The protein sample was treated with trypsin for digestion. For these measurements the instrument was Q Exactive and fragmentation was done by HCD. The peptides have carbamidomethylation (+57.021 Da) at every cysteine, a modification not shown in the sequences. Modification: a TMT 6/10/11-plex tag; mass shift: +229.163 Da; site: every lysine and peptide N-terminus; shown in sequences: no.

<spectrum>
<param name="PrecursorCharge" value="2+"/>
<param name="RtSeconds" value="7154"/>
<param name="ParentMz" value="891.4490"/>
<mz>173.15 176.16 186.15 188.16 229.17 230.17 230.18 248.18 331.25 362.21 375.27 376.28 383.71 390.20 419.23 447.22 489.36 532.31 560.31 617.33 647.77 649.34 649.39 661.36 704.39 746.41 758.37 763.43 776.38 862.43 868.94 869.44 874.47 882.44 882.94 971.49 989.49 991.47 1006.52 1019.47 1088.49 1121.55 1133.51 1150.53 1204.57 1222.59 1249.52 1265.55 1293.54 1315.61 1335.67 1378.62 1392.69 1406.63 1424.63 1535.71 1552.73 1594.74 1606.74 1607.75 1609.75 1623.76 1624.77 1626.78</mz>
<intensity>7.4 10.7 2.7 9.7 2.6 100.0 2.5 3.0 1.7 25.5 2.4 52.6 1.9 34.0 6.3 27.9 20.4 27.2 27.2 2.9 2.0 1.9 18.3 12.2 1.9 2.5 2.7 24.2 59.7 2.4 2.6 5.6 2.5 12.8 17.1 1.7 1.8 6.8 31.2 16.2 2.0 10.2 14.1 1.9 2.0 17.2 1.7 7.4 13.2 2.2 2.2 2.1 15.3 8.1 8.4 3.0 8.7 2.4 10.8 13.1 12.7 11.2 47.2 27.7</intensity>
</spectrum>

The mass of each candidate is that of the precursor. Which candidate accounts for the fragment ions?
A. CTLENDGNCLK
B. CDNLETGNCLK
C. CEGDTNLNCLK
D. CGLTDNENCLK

Answer: D (CGLTDNENCLK). Series b and y, matched ions: 10 for A, 10 for B, 10 for C and 18 for D.

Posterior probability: 0.99
Explained peaks:
cleaved tag: 230.17
a(1): 362.21
y(1): 376.28
b(1): 390.20
a(2): 419.23
b(2): 447.22
y(2): 489.36
a(3): 532.31
b(3): 560.31
y(3): 649.39
b(4): 661.36
y(4)-NH3: 746.41
b(5)-H2O: 758.37
y(4): 763.43
b(5): 776.38
y(5)-H2O: 874.47
precursor-H2O²⁺: 882.44
precursor-NH3²⁺: 882.94
y(6)-NH3: 989.49
a(7): 991.47
y(6): 1006.52
b(7): 1019.47
y(7): 1121.55
b(8): 1133.51
y(8)-H2O: 1204.57
y(8): 1222.59
a(9): 1265.55
b(9): 1293.54
y(9): 1335.67
a(10): 1378.62
y(10): 1392.69
b(10): 1406.63